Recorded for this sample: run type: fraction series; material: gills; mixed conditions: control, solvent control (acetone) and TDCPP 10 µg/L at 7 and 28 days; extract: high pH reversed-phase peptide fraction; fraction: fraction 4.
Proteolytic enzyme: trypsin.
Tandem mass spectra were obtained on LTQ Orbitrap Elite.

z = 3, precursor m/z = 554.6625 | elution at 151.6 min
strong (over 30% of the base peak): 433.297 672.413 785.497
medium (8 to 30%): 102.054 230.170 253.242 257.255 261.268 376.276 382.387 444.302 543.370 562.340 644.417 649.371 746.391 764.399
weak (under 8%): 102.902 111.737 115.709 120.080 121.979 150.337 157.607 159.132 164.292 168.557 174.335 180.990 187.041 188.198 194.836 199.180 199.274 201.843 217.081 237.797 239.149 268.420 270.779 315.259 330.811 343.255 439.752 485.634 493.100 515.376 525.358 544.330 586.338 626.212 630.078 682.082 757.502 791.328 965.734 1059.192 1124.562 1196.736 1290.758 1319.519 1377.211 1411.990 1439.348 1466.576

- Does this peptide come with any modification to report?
  Yes - a TMT 6/10/11-plex tag on the N-terminus and a TMT 6/10/11-plex tag on K11.

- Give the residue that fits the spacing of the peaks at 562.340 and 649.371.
  Spacing 87.031 -> serine (S), residue mass 87.032.

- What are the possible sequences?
  [+229.1629]-ITVELLDSEGK[+229.1629], probability 0.99

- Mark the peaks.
  * 376.276 = y1
* 433.297 = y2
* 562.340 = y3
* 649.371 = y4
* 764.399 = y5
* 343.255 = b1
* 444.302 = b2
* 543.370 = b3
* 672.413 = b4
* 785.497 = b5
* 544.330 = y3-H2O
* 746.391 = y5-H2O
* 525.358 = b3-H2O
* 315.259 = a1
* 515.376 = a3
* 644.417 = a4
* 757.502 = a5
* 217.081 = int SE
* 102.054 = imm. E
* 230.170 = intact tag

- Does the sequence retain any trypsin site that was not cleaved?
  Zero missed sites.

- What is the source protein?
  SCO-spondin (MGAL_10B040589, A0A8B6DPQ0), residues 3713 to 3723 (other genes whose proteins hold it: 3).

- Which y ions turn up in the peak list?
  y1, y2, y3, y4 and y5.

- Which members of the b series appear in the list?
  b1, b2, b3, b4 and b5.